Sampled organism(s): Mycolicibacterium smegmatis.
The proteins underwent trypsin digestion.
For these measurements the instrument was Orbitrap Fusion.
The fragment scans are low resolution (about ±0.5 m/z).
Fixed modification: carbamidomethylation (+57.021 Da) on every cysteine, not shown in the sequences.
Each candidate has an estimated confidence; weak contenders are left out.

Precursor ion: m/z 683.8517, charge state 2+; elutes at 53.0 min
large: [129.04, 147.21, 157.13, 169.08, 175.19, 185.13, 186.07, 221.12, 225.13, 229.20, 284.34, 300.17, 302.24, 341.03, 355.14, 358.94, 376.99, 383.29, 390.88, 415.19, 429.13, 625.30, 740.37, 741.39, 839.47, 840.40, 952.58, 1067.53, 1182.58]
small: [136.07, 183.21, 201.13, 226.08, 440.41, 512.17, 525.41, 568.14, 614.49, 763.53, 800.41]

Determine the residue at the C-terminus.
Arginine, symbol R.

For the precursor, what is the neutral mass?
1365.689 Da, where the mass equals 2 times (m/z − 1.00728).

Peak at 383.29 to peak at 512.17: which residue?
For a gap of 128.88, the match is glutamate (E), with residue mass 129.04.

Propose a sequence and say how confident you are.
1. LADDLVDLEHAR 99%

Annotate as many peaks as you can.
- 157.13: a2 or y1-H2O
- 175.19: y1
- 185.13: b2
- 300.17: b3
- 383.29: y3
- 415.19: b4
- 512.17: y4
- 525.41: y9-H2O^2+
- 625.30: y5
- 740.37: y6
- 741.39: y6 13C
- 839.47: y7
- 840.40: y7 13C
- 952.58: y8
- 1067.53: y9
- 1182.58: y10

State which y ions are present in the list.
y1, y3, y4, y5, y6, y7, y8, y9 and y10.

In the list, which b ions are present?
b2, b3 and b4.